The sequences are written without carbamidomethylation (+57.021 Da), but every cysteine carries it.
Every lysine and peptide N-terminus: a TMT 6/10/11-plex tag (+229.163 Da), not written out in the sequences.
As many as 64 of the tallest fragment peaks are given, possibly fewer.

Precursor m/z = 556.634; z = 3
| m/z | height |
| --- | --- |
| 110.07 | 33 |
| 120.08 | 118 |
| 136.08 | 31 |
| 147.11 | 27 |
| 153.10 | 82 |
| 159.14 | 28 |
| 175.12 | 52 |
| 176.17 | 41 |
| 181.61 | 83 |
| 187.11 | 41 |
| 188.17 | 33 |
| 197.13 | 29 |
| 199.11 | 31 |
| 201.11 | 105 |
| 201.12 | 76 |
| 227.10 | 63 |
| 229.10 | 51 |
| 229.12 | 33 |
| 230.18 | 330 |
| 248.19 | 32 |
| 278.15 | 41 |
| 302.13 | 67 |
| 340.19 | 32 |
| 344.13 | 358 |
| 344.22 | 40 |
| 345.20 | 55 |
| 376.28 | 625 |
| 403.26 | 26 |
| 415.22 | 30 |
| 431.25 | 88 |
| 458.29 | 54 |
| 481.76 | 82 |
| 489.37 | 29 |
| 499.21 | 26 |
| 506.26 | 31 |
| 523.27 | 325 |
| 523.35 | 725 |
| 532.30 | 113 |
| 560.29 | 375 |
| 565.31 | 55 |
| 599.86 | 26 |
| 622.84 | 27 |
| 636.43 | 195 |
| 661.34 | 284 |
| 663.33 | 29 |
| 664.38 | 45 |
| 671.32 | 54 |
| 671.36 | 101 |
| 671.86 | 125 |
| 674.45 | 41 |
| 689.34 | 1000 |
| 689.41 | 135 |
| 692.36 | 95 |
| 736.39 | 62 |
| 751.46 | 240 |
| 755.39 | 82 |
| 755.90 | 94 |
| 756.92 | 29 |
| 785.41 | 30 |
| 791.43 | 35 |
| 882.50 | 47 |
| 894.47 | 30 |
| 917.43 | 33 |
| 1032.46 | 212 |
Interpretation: GGSEEPMDLFK
Conf.: near certain
Could also be: none
Elemental formula: C68[13C]8H120N14[15N]2O23S; Source protein: Oligopeptidase A (prlC, P27298); Neutral mass: 1666.880 Da; Order taken from the database: G1-G2
Fragment annotation: 120.08 [imm. F], 344.22 [b2], 376.28 [y1], 403.26 [a3], 431.25 [b3], 481.76 [y6-NH3(2+)], 523.35 [y2], 532.30 [a4], 560.29 [b4], 636.43 [y3], 661.34 [a5], 671.32 [b5-H2O], 689.34 [b5], 751.46 [y4], 882.50 [y5], 917.43 [b7], 1032.46 [b8]

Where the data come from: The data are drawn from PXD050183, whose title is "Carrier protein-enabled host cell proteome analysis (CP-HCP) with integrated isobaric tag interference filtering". Taxonomy: Escherichia coli. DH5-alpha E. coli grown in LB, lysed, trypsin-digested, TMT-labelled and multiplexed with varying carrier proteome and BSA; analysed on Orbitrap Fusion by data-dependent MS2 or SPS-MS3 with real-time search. The sample: strain: DH5-alpha; material: cell lysate digest; medium: LB broth. Protease: trypsin. The peptide ions were fragmented by HCD; the mass spectrometer was Orbitrap Fusion.